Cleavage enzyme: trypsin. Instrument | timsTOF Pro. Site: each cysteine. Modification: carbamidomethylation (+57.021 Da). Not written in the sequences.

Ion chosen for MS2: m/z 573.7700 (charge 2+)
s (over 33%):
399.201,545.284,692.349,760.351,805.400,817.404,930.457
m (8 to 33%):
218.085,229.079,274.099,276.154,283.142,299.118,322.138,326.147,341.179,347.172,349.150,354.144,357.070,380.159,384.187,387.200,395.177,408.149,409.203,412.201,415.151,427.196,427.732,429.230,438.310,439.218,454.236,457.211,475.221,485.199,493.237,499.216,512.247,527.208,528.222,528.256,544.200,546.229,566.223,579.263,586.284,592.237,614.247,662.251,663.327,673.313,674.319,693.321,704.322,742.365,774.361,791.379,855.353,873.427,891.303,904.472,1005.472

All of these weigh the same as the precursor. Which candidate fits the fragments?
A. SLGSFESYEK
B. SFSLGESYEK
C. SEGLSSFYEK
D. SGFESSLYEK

C, SEGLSSFYEK. The b and y ions that match come to 2 for A, 3 for B, 8 for C and 2 for D.

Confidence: 99%
Labelled peaks: 274.099 b3, 276.154 y2, 322.138 int(SSF), 439.218 y3, 457.211 y8-NH3++, 485.199 int(SSFY), 527.208 int(SFYE), 586.284 y4, 673.313 y5, 760.351 y6, 873.427 y7, 930.457 y8